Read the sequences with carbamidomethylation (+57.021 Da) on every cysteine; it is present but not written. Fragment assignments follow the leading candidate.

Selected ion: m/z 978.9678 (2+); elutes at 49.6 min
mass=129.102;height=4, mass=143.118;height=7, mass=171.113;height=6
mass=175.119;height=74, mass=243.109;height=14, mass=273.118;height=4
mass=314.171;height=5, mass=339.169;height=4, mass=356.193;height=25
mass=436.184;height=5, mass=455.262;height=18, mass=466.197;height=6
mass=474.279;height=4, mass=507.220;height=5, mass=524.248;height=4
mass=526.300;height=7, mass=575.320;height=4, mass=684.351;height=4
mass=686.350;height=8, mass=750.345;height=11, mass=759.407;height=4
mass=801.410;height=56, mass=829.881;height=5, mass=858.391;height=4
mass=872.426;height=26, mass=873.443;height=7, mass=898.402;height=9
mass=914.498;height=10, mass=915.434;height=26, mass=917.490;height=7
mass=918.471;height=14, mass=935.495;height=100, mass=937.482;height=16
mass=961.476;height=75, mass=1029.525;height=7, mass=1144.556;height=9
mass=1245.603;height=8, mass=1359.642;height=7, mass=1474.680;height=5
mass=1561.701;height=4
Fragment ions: -
Best candidate: unidentified
Precursor neutral mass: 1955.921 Da

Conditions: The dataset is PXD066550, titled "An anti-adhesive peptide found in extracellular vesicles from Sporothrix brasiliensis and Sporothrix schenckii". The sample was prepared from Sporothrix sp. Protein digestion was performed with trypsin. Run on Orbitrap Exploris 480, fragmented with HCD.